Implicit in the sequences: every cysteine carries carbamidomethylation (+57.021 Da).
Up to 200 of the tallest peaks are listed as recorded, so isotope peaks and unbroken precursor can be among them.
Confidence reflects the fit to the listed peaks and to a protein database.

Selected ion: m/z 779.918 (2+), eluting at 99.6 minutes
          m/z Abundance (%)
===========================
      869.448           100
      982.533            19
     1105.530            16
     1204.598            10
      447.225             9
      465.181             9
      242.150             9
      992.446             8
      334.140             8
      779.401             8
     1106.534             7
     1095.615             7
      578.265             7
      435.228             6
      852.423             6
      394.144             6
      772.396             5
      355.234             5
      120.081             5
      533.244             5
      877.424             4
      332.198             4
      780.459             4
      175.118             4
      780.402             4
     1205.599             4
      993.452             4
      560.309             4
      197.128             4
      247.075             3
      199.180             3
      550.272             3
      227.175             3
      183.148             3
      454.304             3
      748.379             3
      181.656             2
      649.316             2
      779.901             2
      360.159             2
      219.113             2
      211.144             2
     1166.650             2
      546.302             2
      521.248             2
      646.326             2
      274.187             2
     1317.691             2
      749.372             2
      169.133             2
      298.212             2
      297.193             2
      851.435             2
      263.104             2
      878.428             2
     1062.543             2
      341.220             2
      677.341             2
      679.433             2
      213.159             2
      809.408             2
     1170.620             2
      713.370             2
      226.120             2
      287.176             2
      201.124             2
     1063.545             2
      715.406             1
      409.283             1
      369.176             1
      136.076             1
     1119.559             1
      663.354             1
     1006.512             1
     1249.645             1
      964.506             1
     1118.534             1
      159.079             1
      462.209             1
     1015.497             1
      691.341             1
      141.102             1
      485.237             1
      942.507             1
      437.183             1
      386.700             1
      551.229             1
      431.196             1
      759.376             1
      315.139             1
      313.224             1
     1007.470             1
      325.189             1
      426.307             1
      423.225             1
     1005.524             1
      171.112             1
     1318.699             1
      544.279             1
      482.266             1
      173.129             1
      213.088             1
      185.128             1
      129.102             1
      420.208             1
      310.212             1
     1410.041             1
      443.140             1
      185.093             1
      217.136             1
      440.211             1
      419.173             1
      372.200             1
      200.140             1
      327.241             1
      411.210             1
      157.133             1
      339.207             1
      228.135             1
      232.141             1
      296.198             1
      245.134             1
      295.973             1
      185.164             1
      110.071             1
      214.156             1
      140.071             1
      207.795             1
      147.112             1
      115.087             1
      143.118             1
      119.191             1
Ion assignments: 1105.530 -> y10+, 1204.598 -> y11+, 242.150 -> b3+, 992.446 -> y9+, 1106.534 -> y10+ 13C, 355.234 -> b4+, 877.424 -> y8+, 175.118 -> y1+, 1205.599 -> y11+ 13C, 993.452 -> y9+ 13C, 454.304 -> b5+, 748.379 -> y7+, 649.316 -> y6+, 521.248 -> y5+, 1317.691 -> y12+, 878.428 -> y8+ 13C, 426.307 -> a5+, 1318.699 -> y12+ 13C, 420.208 -> y4+, 327.241 -> a4+, 232.141 -> y2+, 214.156 -> a3+
Sequence: GALLVLDEVQTGMGR (0.99)
Molecular formula: C66H115N19O22S
Theoretical neutral mass: 1557.8185 Da
Intensity explained: 21%
Cleavages seen: 11 of 14
Organism: Mycobacterium tuberculosis
Stretches of unproven order: G1-L3, G12-M13
Further peaks fit a co-eluting peptide: MDFALLPPEVNSAR [z=2] - 247.075 -> b2+, 394.144 -> b3+, 465.181 -> b4+, 546.302 -> y5+, 578.265 -> b5+, 772.396 -> y7+, 869.448 -> y8+, 982.533 -> y9+, 1095.615 -> y10+, 1166.650 -> y11+

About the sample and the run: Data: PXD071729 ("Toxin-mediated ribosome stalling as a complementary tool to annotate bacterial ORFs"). Taxonomy: Mycobacterium tuberculosis H37Rv. Proteins were proteolysed with trypsin. Mass spectrometer used: Orbitrap Eclipse.